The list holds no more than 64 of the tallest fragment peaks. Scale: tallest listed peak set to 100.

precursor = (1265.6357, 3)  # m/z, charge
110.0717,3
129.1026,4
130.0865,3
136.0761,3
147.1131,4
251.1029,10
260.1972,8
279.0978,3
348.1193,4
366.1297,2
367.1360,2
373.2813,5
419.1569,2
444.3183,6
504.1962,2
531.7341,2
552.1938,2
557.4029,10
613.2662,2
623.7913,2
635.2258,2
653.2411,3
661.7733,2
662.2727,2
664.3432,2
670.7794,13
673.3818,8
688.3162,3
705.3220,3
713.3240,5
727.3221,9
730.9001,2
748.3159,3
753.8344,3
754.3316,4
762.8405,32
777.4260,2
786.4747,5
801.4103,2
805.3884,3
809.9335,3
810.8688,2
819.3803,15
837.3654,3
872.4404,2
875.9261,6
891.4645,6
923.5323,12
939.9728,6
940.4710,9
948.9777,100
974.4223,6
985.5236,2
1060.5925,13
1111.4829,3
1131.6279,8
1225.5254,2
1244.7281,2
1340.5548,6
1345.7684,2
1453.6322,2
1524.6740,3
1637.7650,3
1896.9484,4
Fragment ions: 147.1131 [y1 +K]; 260.1972 [y2 +L]; 373.2813 [y3 +L]; 444.3183 [y4 +A]; 557.4029 [y5 +I]; 786.4747 [y7 +ND]; 923.5323 [y8 +H]; 1060.5925 [y9 +H]; 1131.6279 [y10 +A]; 1345.7684 [y12 +TL]; 673.3818 [y12^2]; 730.9001 [y13^2 +D]; 809.9335 [y15^2 +SA]; 891.4645 [y16^2 +Y]; 1896.9484 [y17 +D]; 948.9777 [y17^2]; 129.1026 [y1-18]; 130.0865 [y1-17]; 939.9728 [y17-18^2]; 940.4710 [y17-17^2]; 251.1029 [int. YS]; 279.0978 [int. DY]; 348.1193 [int. DYS-18]; 366.1297 [int. DYS]; 367.1360 [int. HND]; 504.1962 [int. HHND]; 110.0717 [H immonium]; 136.0761 [Y immonium]
Top candidate: TQGEMKFEVEN[Deamidated]LILHKDYSADTLAHHNDIALLK
How sure: 0.40
Other candidates: TQ[Deamidated]GEMKFEVENLILHKDYSADTLAHHNDIALLK, probability 0.40; TQGEMKFEVENLILHKDYSADTLAHHNDIALLK selected as M+1, probability 0.10
Observed mass: 3793.885 Da

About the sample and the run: The sample material stems from Homo sapiens. Peptide fragmentation: HCD.